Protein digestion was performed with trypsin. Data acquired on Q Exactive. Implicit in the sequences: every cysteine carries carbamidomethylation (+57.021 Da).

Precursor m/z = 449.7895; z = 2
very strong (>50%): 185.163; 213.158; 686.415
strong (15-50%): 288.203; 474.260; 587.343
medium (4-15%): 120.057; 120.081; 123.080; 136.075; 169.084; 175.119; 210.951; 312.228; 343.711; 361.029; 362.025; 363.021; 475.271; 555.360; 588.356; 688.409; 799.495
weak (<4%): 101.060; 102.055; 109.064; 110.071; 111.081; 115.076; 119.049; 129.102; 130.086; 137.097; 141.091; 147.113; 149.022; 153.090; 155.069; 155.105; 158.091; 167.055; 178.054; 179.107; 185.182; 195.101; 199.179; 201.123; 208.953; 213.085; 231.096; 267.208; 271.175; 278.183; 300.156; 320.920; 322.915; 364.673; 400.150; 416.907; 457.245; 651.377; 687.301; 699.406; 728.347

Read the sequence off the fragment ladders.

Charge 2+ and m/z 449.7895 put the neutral mass of the precursor at 897.564 Da.

y ions in order from the C-terminus, measured from water plus a proton (19.018):
y1 175.119: +156.101 = R
y2 288.203: +113.084 = L/I
y4 474.260: +186.057 = a gap that fits A + D, or E + G (order open)
y5 587.343: +113.083 = L/I
y6 686.415: +99.072 = V
y7 799.495: +113.080 = L/I
Taking the last y ion from MH+ leaves 99.08 = V

b fragments, read from the N-terminus, starting with one proton (1.007):
b2 213.158: +212.151 = a gap that fits L/I + V (order open)
b3 312.228: +99.070 = V

Together the steps give VLVL<186.057>LR, with each open stretch written as its mass. I and L are not distinguished.

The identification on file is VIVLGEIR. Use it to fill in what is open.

GE weighs 186.064, for the gap of 186.057.
The peptide's calculated mass is 897.565 Da.

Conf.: firm, 99%
Annotated peaks:
  102.055 E immonium
  158.091 y1-NH3
  175.119 y1
  185.163 a2
  213.158 b2
  271.175 y2-NH3
  288.203 y2
  300.156 int. LGE
  312.228 b3
  343.711 y6++
  457.245 y4-NH3
  474.260 y4
  587.343 y5
  686.415 y6
  799.495 y7